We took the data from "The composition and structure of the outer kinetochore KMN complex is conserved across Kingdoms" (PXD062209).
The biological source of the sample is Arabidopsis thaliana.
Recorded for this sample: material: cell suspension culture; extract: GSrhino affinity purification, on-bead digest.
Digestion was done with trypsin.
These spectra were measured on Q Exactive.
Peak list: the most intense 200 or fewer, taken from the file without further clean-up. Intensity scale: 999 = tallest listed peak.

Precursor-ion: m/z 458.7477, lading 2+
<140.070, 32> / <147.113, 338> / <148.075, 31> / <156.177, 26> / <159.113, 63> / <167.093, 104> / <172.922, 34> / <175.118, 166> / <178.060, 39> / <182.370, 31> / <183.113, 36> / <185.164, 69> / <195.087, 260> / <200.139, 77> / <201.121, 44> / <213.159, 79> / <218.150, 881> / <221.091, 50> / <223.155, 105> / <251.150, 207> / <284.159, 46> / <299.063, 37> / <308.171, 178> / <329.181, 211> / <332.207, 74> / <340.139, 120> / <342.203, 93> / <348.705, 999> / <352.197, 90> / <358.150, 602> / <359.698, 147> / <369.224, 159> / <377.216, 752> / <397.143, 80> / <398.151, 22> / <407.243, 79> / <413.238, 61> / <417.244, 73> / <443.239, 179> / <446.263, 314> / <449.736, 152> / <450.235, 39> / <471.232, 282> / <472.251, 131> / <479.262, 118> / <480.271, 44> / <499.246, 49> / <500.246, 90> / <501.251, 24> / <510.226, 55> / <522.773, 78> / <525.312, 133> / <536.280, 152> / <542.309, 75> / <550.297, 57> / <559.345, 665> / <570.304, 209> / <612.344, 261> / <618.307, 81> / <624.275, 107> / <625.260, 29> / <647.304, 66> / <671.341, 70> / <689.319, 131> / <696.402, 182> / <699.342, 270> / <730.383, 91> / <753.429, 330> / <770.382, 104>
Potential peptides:
  YGHLVEAK, high, 99%
Modified residues: none
Molecular formula: C42H65N11O12
Calculated mass: 915.4814 Da
Cleavages seen: 7 of 7
Peak identities:
mz,ion
147.113,y(1)
167.093,internal GH-28
185.164,internal LV-28
195.087,internal GH
200.139,y(2)-18
201.121,y(2)-17
213.159,internal LV
218.150,y(2)
221.091,b(2)
223.155,internal HL-28
251.150,internal HL
308.171,internal GHL
329.181,y(3)-18
340.139,b(3)-18
342.203,internal LVE
348.705,y(6)^2
358.150,b(3)
377.216,y(7)^2
413.238,internal LVEA
443.239,a(4)
446.263,y(4)
449.736,precursor-18^2
450.235,precursor-18^2 M+1
471.232,b(4)
479.262,internal HLVE
542.309,a(5)
559.345,y(5)
570.304,b(5)
696.402,y(6)
699.342,b(6)
753.429,y(7)
770.382,b(7)